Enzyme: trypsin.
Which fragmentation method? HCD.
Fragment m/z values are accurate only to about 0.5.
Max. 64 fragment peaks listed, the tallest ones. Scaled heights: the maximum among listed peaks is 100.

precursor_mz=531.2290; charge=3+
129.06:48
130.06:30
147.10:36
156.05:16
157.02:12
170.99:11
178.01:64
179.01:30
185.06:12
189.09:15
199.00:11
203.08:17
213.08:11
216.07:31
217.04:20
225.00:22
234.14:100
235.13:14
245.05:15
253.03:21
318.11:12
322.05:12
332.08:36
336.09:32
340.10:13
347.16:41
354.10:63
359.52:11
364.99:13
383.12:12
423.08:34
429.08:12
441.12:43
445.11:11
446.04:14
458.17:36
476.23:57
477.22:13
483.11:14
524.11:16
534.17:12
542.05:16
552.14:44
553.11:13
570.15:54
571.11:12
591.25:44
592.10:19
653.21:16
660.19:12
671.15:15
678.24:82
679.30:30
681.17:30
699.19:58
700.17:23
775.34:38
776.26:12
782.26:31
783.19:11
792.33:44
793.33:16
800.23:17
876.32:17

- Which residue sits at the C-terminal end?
  Lysine [K].

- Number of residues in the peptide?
  14 residues.

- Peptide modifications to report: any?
  The answer is no.

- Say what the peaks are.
  * 147.10 = y1 +K
* 234.14 = y2 +S
* 347.16 = y3 +L
* 476.23 = y4 +E
* 591.25 = y5 +D
* 678.24 = y6 +S
* 792.33 = y7 +N
* 354.10 = b3 +TDH
* 178.01 = b3^2+
* 441.12 = b4 +S
* 570.15 = b5 +E
* 699.19 = b6 +E
* 800.23 = b7 +T
* 129.06 = y1-H2O
* 876.32 = y8-NH3
* 199.00 = b2-H2O
* 336.09 = b3-H2O
* 423.08 = b4-H2O
* 552.14 = b5-H2O
* 681.17 = b6-H2O
* 189.09 = a2
* 458.17 = b8^2+ or y4-H2O
* 477.22 = y4 isotope
* 553.11 = b5-H2O isotope
* 571.11 = b5 isotope
* 592.10 = y5 isotope
* 679.30 = y6 isotope
* 700.17 = b6 isotope
* 793.33 = y7 isotope

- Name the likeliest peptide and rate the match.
  TDHSEETNSDELSK
P(correct): 0.99
Other candidates: -